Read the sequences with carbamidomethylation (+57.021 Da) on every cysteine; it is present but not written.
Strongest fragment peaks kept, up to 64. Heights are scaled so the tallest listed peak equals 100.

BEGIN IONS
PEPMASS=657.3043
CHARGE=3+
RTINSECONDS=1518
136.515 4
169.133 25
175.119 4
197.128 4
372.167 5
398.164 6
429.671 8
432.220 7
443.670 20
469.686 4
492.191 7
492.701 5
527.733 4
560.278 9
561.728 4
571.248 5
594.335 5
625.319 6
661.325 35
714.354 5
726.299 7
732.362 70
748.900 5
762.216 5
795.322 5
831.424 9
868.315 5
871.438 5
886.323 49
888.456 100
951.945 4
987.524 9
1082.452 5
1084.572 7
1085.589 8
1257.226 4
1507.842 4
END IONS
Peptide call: VCHTNNCPVGVATQQER (prob. 99%)
Error: +0.8 ppm
Matched intensity: 81%
Bonds covered: 10 of 16
Organism: Synechocystis sp.
Observed mass: 1968.891 Da
Order not fixed by the main ion series: V1-N6, Q15-E16
Explained peaks: 175.119 -> y1+; 432.220 -> y3+; 560.278 -> y4+; 661.325 -> y5+; 732.362 -> y6+; 831.424 -> y7+; 888.456 -> y8+; 987.524 -> y9+; 1084.572 -> y10+; 726.299 -> b6+; 886.323 -> b7+; 443.670 -> b7++; 492.191 -> b8++; 1082.452 -> b9+; 714.354 -> y6-H2O+; 868.315 -> b7-H2O+; 561.728 -> b10-NH3++; 169.133 -> internal PV-CO; 197.128 -> internal PV

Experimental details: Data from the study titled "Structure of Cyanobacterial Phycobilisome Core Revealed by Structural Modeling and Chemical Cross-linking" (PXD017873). The sample comes from Synechocystis sp. PCC 6803 substr. GT-S. Conditions of this sample: treatment: BS3 chemical cross-linking. The digestion used trypsin. Measurements were performed with Q Exactive HF as the instrument.